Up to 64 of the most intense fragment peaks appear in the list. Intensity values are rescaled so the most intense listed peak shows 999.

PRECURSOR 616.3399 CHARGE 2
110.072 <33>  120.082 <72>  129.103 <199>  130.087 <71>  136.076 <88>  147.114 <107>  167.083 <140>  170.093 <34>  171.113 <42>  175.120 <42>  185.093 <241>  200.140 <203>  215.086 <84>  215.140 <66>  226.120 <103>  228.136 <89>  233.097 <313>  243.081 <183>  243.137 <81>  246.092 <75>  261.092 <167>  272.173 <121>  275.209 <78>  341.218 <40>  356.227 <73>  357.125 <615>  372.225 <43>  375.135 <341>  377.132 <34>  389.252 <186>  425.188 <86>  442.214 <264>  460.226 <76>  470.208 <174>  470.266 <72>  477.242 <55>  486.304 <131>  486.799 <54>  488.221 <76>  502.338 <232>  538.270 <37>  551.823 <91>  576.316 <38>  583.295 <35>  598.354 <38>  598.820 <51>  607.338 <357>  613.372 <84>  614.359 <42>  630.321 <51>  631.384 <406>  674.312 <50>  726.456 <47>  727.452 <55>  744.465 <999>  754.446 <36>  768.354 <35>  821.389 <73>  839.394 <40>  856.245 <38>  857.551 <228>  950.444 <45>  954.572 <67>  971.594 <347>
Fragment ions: 129.103: y1-H2O; 130.087: y1-NH3; 147.114: y1; 200.140: int. NI-CO; 215.140: int. LE-CO; 228.136: int. NI; 233.097: a2; 243.081: b2-H2O; 243.137: int. LE; 246.092: int. MN; 261.092: b2; 275.209: y2; 341.218: int. NIL; 357.125: b3-H2O; 372.225: y3-NH3; 375.135: b3; 389.252: y3; 460.226: a4; 470.208: b4-H2O; 470.266: int. NILE; 486.304: y8 2+; 488.221: b4; 502.338: y4; 551.823: y9 2+; 583.295: b5-H2O; 607.338: parent-H2O 2+; 613.372: y5-H2O; 614.359: y5-NH3; 631.384: y5; 726.456: y6-H2O; 744.465: y6; 857.551: y7; 954.572: y8-NH3; 971.594: y8
Sequence: EMNILEINKK
Assignment confidence: near certain, 99%
Mods: none
Precursor mass error: +0.8 ppm
Share of listed intensity explained: 75%
Bond coverage: 9 of 9
Species: Homo sapiens

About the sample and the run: Organism: Homo sapiens. Ion dissociation was performed by HCD.